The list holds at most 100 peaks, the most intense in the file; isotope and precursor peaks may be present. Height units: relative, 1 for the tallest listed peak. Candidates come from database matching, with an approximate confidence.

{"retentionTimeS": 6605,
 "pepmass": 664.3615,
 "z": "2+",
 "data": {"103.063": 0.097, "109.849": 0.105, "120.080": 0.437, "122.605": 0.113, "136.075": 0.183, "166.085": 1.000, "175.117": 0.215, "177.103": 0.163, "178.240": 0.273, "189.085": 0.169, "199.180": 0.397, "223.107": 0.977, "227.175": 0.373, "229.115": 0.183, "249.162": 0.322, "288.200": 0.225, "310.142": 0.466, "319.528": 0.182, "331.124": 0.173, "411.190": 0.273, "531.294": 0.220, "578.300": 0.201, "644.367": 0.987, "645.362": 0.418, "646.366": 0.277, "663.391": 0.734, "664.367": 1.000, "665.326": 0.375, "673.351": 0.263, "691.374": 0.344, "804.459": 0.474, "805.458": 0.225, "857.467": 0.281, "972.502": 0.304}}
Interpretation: LLYETALLTSGF
Confidence: 99%
Formula: C63H98N12O19
Precursor error: +1.0 ppm
Intensity explained: 52%
Bond coverage: 7 of 11
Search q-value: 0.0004
Residues the ladder does not order: Y3-A6
Peaks accounted for: y1 at 166.085, y2 at 223.107, y3 at 310.142, y4 at 411.190, b2 at 227.175, b6 at 691.374, b7 at 804.459, b6-H2O at 673.351, a2 at 199.180, parent^2+ at 664.367, Imm-F at 120.080, Imm-Y at 136.075, b7 M+1 at 805.458

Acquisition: Sample details: organism: Saccharomyces cerevisiae. Enzymatic digestion was performed using trypsin. The technique used to fragment the peptides was HCD.